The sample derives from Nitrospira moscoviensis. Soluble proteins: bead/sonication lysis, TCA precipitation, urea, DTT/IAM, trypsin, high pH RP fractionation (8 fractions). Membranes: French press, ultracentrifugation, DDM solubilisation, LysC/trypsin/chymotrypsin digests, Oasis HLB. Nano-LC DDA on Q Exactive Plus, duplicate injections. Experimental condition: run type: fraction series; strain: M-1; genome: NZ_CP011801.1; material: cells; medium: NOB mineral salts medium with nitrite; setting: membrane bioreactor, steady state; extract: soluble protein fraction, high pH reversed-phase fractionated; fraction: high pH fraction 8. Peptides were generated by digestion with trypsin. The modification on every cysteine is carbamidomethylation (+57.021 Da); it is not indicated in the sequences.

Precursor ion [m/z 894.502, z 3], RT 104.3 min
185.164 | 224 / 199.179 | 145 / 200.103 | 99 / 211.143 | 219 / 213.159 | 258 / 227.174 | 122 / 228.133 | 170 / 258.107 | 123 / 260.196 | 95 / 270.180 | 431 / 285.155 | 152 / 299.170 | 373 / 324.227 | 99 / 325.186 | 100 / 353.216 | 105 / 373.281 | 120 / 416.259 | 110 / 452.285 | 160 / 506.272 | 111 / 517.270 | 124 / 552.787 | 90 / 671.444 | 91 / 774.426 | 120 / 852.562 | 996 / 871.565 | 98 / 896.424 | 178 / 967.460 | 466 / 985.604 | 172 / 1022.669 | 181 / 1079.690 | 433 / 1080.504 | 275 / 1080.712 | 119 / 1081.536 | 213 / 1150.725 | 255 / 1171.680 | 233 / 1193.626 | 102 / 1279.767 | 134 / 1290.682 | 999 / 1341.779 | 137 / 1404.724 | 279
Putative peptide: IINSNSYGIAAAVQEAGGIPLLLGIAR (0.90)
Bond coverage: 7 of 26
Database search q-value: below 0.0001
Organism: Nitrospira moscoviensis
Neutral mass: 2680.484 Da
Interpreted peaks: 852.562 (y8); 1079.690 (y11); 299.170 (int. AVQ); 1150.725 (y12); 1022.669 (y10); 228.133 (int. GGI); 199.179 (a2); 1279.767 (y13); 258.107 (int. EAG); 227.174 (b2); 416.259 (y4); 325.186 (int. GGIP); 324.227 (int. IPL)